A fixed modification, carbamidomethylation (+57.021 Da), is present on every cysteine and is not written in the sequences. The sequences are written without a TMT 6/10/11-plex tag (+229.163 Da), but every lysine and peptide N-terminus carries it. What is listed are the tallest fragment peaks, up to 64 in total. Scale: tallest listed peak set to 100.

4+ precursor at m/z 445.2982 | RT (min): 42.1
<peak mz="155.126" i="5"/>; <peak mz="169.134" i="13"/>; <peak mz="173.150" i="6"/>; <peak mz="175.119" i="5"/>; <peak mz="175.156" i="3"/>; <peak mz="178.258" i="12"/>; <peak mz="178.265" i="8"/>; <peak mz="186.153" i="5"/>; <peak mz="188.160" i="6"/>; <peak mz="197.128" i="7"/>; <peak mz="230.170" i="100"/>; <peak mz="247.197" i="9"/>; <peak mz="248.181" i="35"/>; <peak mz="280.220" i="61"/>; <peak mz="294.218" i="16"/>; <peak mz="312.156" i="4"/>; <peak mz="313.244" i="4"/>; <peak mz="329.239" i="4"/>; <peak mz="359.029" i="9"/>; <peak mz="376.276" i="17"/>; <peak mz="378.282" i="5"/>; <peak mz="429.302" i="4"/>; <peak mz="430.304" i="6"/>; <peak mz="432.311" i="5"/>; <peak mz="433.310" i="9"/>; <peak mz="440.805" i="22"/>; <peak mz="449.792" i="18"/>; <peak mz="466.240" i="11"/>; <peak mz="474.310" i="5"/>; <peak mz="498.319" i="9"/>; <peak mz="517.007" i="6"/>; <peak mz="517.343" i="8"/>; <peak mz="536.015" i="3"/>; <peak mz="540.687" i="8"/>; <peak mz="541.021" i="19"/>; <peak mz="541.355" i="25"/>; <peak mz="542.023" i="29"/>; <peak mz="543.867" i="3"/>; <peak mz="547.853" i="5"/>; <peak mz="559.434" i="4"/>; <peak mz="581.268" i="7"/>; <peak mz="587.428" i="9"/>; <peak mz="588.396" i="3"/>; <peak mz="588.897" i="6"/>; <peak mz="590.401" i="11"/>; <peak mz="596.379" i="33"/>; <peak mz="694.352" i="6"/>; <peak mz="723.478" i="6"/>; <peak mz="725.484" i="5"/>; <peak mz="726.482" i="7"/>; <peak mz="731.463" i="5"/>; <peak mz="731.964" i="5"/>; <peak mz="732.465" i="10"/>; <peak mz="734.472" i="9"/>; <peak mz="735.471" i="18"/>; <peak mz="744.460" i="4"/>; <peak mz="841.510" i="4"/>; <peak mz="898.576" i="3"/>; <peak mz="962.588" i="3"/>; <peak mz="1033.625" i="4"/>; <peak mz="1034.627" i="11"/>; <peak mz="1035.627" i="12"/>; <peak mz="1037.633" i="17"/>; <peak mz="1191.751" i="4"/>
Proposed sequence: KPVDFKK
Confidence in the match: high, 99%
Modifications: only the fixed ones; Molecular formula: C73[13C]16H148N14[15N]4O18; Theoretical neutral mass: 1777.1637 Da; Precursor mass error: -0.0 ppm; Matched intensity: 33%; Bonds covered: 5 of 6; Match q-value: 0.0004; Observed mass: 1777.164 Da; Residues whose order the peaks leave open: F5-K6
Peak annotations:
y1: 376.276
y3++: 440.805
y4++: 498.319
y5++: 547.853
y6: 1191.751
y6++: 596.379
b1: 587.428
b1++: 294.218
b4: 898.576
b4++: 449.792
a1: 559.434
cleaved tag: 230.170

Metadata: Species sampled: Cricetulus griseus. The protease here was trypsin. Data were collected with HCD fragmentation on Orbitrap Fusion Lumos.